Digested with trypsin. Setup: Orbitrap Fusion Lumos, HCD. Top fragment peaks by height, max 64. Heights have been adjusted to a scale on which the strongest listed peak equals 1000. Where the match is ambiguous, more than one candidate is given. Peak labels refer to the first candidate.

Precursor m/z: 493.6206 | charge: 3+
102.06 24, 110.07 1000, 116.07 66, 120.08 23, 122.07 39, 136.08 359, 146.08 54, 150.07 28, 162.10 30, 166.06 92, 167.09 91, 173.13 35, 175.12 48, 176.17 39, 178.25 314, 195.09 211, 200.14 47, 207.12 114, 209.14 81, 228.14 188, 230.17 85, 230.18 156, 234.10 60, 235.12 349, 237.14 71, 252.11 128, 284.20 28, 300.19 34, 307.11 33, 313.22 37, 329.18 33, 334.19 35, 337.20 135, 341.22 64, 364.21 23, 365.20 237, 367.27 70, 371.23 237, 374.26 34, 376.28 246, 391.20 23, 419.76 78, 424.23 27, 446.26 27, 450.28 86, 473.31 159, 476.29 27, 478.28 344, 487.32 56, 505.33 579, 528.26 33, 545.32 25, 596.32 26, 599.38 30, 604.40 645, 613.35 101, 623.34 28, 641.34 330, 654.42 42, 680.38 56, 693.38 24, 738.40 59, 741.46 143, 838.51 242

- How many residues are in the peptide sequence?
  Residue count: 11.

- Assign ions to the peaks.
  376.28: y1; 505.33: y2; 604.40: y3; 741.46: y4; 371.23: y4^2; 838.51: y5; 419.76: y5^2; 195.09: b2; 252.11: b3; 365.20: b4; 478.28: b5; 641.34: b6; 738.40: b7; 487.32: y2-H2O; 234.10: b3-H2O; 623.34: b6-H2O; 167.09: a2; 337.20: a4; 450.28: a5; 613.35: a6; 207.12: int. PH-CO; 209.14: int. HV-CO; 228.14: int. GGI; 235.12: int. PH; 237.14: int. HV; 284.20: int. GIL; 334.19: int. PHV; 341.22: int. GGIL; 102.06: imm. E; 110.07: imm. H; 136.08: imm. Y; 230.17: tag ion

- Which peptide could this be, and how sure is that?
  HGGILYPHVEK(+229.16) - firm, 99%

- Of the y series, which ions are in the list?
  y1, y2, y3, y4 and y5.

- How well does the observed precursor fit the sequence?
  Referenced to the computed m/z of 493.6154, the error is +10.5 ppm.

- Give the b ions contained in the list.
  b2, b3, b4, b5, b6 and b7.

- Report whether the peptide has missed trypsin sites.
  There are none.